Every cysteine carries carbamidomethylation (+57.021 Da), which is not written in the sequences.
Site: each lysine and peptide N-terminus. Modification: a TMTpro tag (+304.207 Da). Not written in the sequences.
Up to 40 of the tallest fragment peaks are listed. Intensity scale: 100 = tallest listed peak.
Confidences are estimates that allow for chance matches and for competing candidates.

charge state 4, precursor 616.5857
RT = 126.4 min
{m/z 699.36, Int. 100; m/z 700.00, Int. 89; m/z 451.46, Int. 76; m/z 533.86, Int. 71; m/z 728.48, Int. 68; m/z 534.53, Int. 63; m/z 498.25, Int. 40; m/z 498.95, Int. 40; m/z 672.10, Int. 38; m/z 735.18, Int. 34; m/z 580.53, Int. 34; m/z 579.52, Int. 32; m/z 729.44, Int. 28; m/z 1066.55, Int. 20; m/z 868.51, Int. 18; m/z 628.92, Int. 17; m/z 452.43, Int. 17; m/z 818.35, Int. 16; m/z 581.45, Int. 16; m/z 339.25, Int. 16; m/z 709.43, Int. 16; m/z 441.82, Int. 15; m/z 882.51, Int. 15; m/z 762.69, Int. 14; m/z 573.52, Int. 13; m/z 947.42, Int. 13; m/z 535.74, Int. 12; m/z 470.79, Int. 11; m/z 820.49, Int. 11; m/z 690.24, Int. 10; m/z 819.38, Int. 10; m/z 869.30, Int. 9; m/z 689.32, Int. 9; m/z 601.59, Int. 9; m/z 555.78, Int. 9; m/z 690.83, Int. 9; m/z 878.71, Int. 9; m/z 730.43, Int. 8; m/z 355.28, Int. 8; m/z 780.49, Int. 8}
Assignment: FYLPGLAPVNFCAEEK
Probability: 99%
Modifications: only the fixed ones
Mass error: -1.1 ppm
Cleavages seen: 11 of 15
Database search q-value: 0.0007
Source protein: Transmembrane 9 superfamily member 2 (Tm9sf2, P58021)
Residues: 36-51
Residues whose order the peaks leave open: F1-L3, P4-G5, P8-V9
Ions assigned:
mz,ion
355.28,y3++
451.46,y1
470.79,y5++
573.52,b8-H2O++
580.53,y2
581.45,y2 isotope
601.59,y7++
689.32,b10++
699.36,y9++
709.43,y3
728.48,b3
729.44,b3 isotope
735.18,y10++
762.69,b11++
780.49,y4
868.51,y13++
882.51,b5
1066.55,b7

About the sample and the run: The sample under study is from Mus musculus. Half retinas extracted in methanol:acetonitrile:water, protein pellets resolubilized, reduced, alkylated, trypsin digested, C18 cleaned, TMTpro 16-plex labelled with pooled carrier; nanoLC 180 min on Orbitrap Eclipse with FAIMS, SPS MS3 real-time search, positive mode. Cleavage enzyme: trypsin. Instrument and fragmentation method: Orbitrap Eclipse, CID. Low-resolution MS/MS; allow 0.5 m/z on fragment masses.